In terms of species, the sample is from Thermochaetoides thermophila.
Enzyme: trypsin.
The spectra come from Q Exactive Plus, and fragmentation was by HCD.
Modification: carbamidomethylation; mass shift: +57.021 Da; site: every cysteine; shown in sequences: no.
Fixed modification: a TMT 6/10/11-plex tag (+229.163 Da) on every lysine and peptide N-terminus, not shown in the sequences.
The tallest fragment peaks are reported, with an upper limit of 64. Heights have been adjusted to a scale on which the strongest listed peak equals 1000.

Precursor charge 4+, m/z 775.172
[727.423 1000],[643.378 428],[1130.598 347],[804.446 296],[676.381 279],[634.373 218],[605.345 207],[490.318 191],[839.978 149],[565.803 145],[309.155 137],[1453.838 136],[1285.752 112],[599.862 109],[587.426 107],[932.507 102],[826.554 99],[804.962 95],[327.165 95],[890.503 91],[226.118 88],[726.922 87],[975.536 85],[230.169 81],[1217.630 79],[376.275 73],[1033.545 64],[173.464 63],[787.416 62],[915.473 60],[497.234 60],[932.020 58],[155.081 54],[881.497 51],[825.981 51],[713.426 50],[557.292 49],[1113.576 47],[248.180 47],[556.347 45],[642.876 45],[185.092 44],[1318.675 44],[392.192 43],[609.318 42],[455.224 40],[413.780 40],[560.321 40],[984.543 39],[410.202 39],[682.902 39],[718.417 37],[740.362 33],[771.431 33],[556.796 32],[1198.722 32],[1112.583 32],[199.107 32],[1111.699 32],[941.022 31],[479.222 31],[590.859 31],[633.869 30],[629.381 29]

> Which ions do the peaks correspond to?
376.275,y1 +K
490.318,y2 +N
605.345,y3 +D
676.381,y4 +A
804.446,y5 +Q
932.507,y6 +Q
1033.545,y7 +T
1130.598,y8 +P
565.803,y8++
1217.630,y9 +S
609.318,y9++
1318.675,y10 +T
587.426,b1 +K
826.554,b4 +PAA
413.780,b4++
556.347,b7++ +PST
1198.722,b8 +S
599.862,b8++
1285.752,b9 +S
643.378,b9++
1453.838,b11 +PA
727.423,b11++
839.978,b14++ +PGA
890.503,b15++ +T
941.022,b16++ +T
984.543,b17++ +S
787.416,y5-NH3
915.473,y6-NH3
1112.583,y8-H2O
1113.576,y8-NH3
556.796,y8-H2O++
557.292,y8-NH3++
590.859,b8-H2O++
634.373,b9-H2O++
682.902,b10-H2O++
718.417,b11-H2O++
881.497,b15-H2O++
932.020,b16-H2O++
975.536,b17-H2O++
155.081,int. PG
185.092,int. PS
199.107,int. PT
226.118,int. APG
309.155,int. PTQ-H2O
327.165,int. PTQ
455.224,int. PTQQ
230.169,whole tag

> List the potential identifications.
KPAAPSTSSPAPGATTSPTQQADNK [firm]

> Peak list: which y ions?
y1, y2, y3, y4, y5, y6, y7, y8, y9 and y10.